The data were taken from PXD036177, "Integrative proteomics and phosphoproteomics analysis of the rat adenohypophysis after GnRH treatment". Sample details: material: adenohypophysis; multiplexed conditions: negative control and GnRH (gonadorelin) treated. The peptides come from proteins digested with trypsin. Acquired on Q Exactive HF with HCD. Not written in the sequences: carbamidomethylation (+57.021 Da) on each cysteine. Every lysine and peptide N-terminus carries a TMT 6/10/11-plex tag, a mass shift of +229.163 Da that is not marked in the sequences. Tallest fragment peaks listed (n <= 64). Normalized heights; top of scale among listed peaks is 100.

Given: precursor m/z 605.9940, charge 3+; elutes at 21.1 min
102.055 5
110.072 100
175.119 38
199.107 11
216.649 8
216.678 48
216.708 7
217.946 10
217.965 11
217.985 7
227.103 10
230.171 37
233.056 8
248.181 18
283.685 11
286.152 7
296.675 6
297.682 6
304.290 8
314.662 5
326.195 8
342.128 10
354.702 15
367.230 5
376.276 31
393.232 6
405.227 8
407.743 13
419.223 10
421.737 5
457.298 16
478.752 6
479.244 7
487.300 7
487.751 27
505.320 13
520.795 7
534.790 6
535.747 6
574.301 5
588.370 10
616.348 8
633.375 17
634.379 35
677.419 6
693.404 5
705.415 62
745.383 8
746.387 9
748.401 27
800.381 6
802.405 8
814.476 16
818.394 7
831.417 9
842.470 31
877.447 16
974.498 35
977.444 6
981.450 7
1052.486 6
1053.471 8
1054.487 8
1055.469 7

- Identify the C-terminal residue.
  Lysine (K)

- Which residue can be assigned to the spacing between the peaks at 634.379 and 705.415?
  Peak-to-peak difference 71.036; matches alanine (A), residue mass 71.037.

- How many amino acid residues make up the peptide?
  11 amino acid residues.

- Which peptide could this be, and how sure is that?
  YLQAHPEDQEK
Probability: 99%

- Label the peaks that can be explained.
  102.055 (E immonium); 110.072 (H immonium); 199.107 (internal-PE-CO); 227.103 (internal-PE); 230.171 (cleaved tag); 342.128 (internal-PED); 376.276 (y1+); 393.232 (b1+); 421.737 (b5++); 478.752 (y6-H2O++); 479.244 (y6-NH3++); 487.300 (y2-H2O+); 487.751 (y6++); 505.320 (y2+); 534.790 (b7++); 616.348 (y3-NH3+); 633.375 (y3+); 634.379 (b3+); 677.419 (a4+); 705.415 (b4+); 748.401 (y4+); 814.476 (a5+); 842.470 (b5+); 877.447 (y5+); 974.498 (y6+)